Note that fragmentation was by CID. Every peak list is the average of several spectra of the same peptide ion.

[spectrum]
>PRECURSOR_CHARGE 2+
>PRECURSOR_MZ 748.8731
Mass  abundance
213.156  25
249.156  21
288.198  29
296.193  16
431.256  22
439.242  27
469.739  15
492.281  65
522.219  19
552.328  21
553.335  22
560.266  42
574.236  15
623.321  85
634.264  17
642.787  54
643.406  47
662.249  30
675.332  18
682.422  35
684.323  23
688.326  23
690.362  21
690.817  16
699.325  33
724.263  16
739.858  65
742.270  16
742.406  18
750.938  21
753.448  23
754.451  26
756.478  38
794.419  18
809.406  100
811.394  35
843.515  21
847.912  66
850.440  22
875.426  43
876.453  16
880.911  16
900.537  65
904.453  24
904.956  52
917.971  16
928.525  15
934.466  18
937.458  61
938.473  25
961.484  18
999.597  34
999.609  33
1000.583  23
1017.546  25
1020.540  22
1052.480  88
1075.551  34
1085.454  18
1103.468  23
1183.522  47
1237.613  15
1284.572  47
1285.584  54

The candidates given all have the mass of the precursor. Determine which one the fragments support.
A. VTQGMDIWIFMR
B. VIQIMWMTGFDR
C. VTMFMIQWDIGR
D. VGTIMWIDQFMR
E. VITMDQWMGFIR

E, peptide VITMDQWMGFIR.

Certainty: 0.99
Peaks accounted for: b2+ at 213.16, y2+ at 288.20, b3-H2O+ at 296.19, y4+ at 492.28, b5+ at 560.27, y5+ at 623.32, y10-NH3++ at 634.26, y10++ at 642.79, b6+ at 688.33, y11-NH3++ at 690.82, y11++ at 699.33, parent-H2O++ at 739.86, y6+ at 809.41, y7+ at 937.46, y7+ isotope at 938.47, y8+ at 1052.48, y9+ at 1183.52, y10+ at 1284.57, y10+ isotope at 1285.58